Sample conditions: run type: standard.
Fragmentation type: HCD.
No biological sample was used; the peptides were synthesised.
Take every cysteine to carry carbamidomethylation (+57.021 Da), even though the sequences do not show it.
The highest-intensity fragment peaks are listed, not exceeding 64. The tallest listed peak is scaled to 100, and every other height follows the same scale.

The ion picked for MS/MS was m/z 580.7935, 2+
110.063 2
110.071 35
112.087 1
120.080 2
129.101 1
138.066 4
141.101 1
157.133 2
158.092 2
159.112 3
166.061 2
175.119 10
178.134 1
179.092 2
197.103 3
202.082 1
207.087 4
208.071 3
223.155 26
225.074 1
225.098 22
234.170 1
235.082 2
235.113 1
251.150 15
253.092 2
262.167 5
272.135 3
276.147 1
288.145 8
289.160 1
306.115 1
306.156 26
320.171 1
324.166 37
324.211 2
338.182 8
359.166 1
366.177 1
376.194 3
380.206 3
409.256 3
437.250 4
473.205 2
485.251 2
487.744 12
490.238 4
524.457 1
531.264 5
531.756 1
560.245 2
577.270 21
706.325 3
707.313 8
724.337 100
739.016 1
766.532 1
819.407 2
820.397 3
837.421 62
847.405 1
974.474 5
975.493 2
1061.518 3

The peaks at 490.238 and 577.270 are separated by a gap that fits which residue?
The spacing of 87.032 matches serine (S), whose residue mass is 87.032.

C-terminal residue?
Arginine, i.e. R.

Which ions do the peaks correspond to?
imm H	110.071
imm R-NH3	112.087
imm F	120.080
y(1)-NH3	158.092
a(2)	159.112
y(1)	175.119
SH-CO internal	197.103
SN internal	202.082
SH-H2O internal	207.087
HI-CO internal	223.155
SH internal	225.098
HI internal	251.150
y(2)-NH3	272.135
y(2)	289.160
b(3)-H2O	306.156
SHI-H2O internal	320.171
b(3)	324.166
SHI internal	338.182
y(3)-NH3	359.166
y(3)	376.194
a(4)	409.256
b(4)	437.250
y(4)-NH3	473.205
SHIF internal	485.251
y(8)++	487.744
y(4)	490.238
y(9)++	531.264
y(5)-NH3	560.245
y(5)	577.270
y(6)-H2O	706.325
y(6)-NH3	707.313
y(6)	724.337
y(7)-H2O	819.407
y(7)-NH3	820.397
y(7)	837.421
y(8)	974.474
y(9)	1061.518

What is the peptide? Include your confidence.
VSHIFSNSNR (0.99)

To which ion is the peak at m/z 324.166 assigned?
For m/z 324.166, the assignment is b(3): the first 3 residues (VSH), charge 1+.

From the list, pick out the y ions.
y1, y2, y3, y4, y5, y6, y7, y8 and y9.

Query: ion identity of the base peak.
m/z 724.337 corresponds to y(6), i.e. the last 6 residues (FSNSNR), charge 1+.